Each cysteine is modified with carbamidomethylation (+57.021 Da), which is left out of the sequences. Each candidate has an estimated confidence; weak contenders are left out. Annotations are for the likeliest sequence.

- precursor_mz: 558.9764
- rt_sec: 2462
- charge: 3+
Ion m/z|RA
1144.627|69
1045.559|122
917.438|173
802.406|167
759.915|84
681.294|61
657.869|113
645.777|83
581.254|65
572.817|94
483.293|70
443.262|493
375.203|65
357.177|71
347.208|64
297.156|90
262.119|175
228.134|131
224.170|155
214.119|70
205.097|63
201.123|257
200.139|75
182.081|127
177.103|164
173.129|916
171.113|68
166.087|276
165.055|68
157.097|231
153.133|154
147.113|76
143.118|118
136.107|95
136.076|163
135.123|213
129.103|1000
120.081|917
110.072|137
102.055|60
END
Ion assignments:
153.13 → y1+
224.17 → y2+
1045.56 → y10+
1144.63 → y11+
572.82 → y11++
657.87 → y13++
759.92 → y15++
157.10 → b2+
214.12 → b3+
135.12 → y1-H2O+
136.11 → y1-NH3+
129.10 → a2+
143.12 → GL-CO internal
171.11 → GL internal
177.10 → GF-CO internal
205.10 → GF internal
262.12 → GFG internal
357.18 → DAAV internal
375.20 → GFGL internal
102.06 → imm E
120.08 → imm F
Possible sequences: {"GVGFGLVDSEK(+6)DAAVAK(+6)": "probable, 90%"}
Modifications: a heavy SILAC label on K11 and a heavy SILAC label on K17; Precursor error: +2.8 ppm; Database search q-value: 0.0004; Taxon: Mus musculus; Measured neutral mass: 1673.907 Da

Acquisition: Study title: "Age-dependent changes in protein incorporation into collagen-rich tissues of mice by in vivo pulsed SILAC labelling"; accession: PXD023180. This one is from Mus musculus. Experimental condition: treatment: pulsed SILAC heavy lysine diet. The proteins had been digested by trypsin. Fragmentation technique: HCD.